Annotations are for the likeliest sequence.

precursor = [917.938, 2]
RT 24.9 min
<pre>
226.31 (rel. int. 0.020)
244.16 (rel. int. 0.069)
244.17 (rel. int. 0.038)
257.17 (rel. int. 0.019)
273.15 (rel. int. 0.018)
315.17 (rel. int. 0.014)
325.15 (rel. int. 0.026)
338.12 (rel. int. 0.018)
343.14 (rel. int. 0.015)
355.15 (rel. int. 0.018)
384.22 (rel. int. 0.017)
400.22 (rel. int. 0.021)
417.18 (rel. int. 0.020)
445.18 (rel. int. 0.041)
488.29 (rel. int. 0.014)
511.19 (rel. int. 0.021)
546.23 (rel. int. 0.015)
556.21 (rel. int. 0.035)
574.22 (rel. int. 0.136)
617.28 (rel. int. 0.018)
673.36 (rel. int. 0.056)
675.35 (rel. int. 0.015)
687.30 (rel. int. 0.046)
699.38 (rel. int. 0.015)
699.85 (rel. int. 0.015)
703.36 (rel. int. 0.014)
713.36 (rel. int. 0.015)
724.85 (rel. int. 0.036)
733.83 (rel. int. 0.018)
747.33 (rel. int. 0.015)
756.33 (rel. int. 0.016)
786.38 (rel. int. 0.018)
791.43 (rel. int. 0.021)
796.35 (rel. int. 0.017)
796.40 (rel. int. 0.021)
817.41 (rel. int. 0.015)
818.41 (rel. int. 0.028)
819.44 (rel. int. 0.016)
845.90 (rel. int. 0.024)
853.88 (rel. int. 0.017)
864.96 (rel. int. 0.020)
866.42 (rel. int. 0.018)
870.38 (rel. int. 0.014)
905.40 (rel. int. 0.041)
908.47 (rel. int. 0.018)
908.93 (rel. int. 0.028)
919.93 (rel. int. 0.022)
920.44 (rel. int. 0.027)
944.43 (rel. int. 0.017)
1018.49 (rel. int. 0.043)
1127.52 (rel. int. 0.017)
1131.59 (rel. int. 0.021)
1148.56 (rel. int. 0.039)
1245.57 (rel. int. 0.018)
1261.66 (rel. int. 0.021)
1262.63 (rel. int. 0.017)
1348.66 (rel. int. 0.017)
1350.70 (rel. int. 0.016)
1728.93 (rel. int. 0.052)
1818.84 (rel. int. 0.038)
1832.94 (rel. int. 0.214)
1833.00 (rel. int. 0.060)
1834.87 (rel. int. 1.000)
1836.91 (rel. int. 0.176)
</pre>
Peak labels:
244.16 → y2
673.36 → y5
1148.56 → y10
1261.66 → y11
817.41 → y14 2+
845.90 → y15 2+
445.18 → b4
574.22 → b5
687.30 → b6
796.35 → b14 2+
556.21 → b5-H2O
756.33 → b7-H2O
546.23 → a5
908.93 → precursor-H2O 2+
1834.87 → precursor
ID: [Carbamidomethyl]-SGWGELSASTEWKDPK
ID confidence: doubtful, 35%
Alternative assignments: other, leaning, 65%

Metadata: Species sampled: Mus musculus. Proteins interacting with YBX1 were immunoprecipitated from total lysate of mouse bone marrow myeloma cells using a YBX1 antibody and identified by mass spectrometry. Experimental condition: material: bone marrow myeloma cells; treatment: immunoprecipitation with anti-YBX1 antibody; extract: YBX1 immunoprecipitate, in-gel trypsin digest. The proteins were cleaved with trypsin. Measured on Q Exactive HF (CID).